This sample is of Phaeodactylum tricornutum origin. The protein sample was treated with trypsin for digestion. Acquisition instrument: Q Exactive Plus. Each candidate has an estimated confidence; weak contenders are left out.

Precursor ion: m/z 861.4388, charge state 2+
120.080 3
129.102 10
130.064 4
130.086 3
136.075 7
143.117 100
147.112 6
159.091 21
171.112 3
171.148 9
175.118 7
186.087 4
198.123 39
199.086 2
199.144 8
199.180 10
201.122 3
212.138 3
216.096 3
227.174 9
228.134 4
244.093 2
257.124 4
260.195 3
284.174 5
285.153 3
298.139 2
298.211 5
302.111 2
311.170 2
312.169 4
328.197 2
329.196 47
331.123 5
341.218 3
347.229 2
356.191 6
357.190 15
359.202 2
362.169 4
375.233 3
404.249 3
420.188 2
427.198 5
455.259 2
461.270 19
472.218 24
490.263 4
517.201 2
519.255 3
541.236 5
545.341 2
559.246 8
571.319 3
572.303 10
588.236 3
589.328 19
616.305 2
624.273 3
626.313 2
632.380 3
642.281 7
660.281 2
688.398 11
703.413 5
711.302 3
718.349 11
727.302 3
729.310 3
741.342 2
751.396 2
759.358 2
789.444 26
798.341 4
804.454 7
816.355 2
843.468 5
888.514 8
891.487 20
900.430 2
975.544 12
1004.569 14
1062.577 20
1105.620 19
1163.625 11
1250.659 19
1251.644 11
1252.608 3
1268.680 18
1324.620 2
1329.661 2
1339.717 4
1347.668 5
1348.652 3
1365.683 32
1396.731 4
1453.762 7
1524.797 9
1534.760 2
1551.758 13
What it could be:
1) [Carbamidomethyl]-IWDSTSSVTVQGGSLK (80%)
2) another sequence or form (20%)
Fragment assignments: 147.112: y(1); 260.195: y(2); 347.229: y(3); 404.249: y(4); 461.270: y(5); 589.328: y(6); 688.398: y(7); 789.444: y(8); 888.514: y(9); 975.544: y(10); 1062.577: y(11); 1163.625: y(12); 1250.659: y(13); 1365.683: y(14); 1551.758: y(15); 171.112: b(1); 357.190: b(2); 472.218: b(3); 559.246: b(4); 129.102: y(1)-H2O; 130.086: y(1)-NH3; 571.319: y(6)-H2O; 572.303: y(6)-NH3; 1347.668: y(14)-H2O; 1348.652: y(14)-NH3; 541.236: b(4)-H2O; 642.281: b(5)-H2O; 816.355: b(7)-H2O; 143.117: a(1); 329.196: a(2); 186.087: internal QG; 201.122: internal VT; 228.134: internal VQ; 285.153: internal VQG; 302.111: internal WD; 159.091: immonium W